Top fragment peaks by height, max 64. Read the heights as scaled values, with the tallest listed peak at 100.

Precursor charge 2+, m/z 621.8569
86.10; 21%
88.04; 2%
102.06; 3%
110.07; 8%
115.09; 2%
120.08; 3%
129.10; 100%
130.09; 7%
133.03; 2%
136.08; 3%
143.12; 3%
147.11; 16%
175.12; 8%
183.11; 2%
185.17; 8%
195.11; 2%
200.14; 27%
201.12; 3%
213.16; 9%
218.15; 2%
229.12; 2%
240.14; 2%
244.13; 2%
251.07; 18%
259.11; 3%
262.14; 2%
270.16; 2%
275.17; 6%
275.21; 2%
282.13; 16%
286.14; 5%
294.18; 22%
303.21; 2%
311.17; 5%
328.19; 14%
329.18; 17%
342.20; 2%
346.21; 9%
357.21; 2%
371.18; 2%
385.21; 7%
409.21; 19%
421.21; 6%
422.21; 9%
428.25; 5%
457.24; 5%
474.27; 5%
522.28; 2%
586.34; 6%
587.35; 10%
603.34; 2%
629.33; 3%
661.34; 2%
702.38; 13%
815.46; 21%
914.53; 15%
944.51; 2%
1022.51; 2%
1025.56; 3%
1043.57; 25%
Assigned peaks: 129.10 y1-H2O, 200.14 b2, 1043.57 y10, 294.18 y6++, 86.10 imm L/I, 815.46 y8, 329.18 b3, 147.11 y1, 914.53 y9, 328.19 VLD internal, 702.38 y7, 587.35 y6, 346.21 y4, 213.16 VL internal, 185.17 VL-CO internal, 130.09 y1-NH3, 275.17 y3, 586.34 y11++, 428.25 b4, 457.24 y5-NH3, 474.27 y5, 311.17 b3-H2O, 1025.56 b10, 201.12 y2-NH3, 102.06 imm E, 357.21 KEV internal, 183.11 b2-NH3, 229.12 EV internal, 218.15 y2, 342.20 EVL internal, 88.04 imm D
Call: AKEVLDIQAGAK
Conf.: 99%
Chemical formula: C54H95N15O18 | Mass error: +1.0 ppm | Backbone bonds with an ion: 11 of 11 | Protein match: Arginine N-succinyltransferase (MXAN_6454, Q1CYE6) | Position in protein: 323-334 | Neutral mass: 1241.699 Da

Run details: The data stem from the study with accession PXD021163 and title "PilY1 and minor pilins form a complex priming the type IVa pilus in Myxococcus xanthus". Sample from Myxococcus xanthus DK 1622. Recorded for this sample: strain: DK1622 derivative. The digest was prepared with trypsin. Mass spectrometer: Q Exactive.